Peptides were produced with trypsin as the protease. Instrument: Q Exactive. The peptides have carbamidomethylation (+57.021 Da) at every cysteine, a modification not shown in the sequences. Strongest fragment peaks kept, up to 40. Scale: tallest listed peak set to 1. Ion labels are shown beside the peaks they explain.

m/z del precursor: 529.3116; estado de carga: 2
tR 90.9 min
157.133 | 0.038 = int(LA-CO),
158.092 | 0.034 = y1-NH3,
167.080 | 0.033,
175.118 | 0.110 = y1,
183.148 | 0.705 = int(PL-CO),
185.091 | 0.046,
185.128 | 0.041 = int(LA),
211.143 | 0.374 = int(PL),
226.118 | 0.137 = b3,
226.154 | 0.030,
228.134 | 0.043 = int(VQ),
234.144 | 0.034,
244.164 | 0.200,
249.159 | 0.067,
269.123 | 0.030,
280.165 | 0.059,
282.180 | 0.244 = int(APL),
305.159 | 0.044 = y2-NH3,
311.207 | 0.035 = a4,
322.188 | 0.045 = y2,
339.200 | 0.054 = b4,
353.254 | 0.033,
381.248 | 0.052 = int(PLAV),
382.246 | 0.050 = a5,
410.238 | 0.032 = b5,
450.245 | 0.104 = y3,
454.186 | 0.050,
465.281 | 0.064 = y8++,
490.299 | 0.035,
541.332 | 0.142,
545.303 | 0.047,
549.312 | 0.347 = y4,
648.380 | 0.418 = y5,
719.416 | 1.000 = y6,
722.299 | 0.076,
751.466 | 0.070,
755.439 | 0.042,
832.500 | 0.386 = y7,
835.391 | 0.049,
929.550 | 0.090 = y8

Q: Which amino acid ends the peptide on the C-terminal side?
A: R = arginine.

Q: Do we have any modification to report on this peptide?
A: Modifications to report: none.

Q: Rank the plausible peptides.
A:
1. GAPLAVVQFR (99%)

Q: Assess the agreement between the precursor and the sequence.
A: The mass error is +0.6 ppm, as the calculated m/z is 529.3113.